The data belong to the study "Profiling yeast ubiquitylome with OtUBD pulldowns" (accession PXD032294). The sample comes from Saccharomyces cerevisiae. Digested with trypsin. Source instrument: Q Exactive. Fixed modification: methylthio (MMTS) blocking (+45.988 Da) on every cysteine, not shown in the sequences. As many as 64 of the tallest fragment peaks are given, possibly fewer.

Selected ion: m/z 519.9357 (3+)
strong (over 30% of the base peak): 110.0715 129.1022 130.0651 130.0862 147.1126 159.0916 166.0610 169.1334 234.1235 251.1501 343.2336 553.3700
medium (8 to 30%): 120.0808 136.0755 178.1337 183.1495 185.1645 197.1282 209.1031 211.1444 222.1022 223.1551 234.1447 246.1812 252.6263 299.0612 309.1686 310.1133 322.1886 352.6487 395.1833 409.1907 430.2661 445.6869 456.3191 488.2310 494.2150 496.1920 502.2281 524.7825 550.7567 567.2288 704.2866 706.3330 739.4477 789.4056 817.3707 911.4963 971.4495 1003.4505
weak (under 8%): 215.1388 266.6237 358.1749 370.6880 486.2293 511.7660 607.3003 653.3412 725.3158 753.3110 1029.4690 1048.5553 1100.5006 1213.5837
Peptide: LHAWHGDWPLPTK
Reliability: 0.99
Modified residues: none; Elemental formula: C75H104N20O17; Precursor error: -2.3 ppm; Intensity explained: 42%; Cleavages seen: 7 of 12; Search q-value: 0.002; Source protein: Alcohol dehydrogenase 2 (ADH2, P00331); Protein positions: 48-60; Protein's organism: Saccharomyces cerevisiae; Measured neutral mass: 1556.785 Da; Residues whose order the peaks leave open: L1-H2, W4-D7, P11-T12
Assigned peaks:
mz,ion
110.0715,imm. H
147.1126,y(1)
251.1501,b(2)
130.0862,y(1)-NH3
159.0916,imm. W
129.1022,y(1)-H2O
550.7567,b(9)++
502.2281,b(8)++
223.1551,a(2)
1003.4505,b(8)
817.3707,b(7)
395.1833,int(HAW)
322.1886,b(3)
409.1907,b(7)++
496.1920,int(WHGD)
310.1133,int(HGD)
607.3003,b(10)++
1213.5837,b(10)
1100.5006,b(9)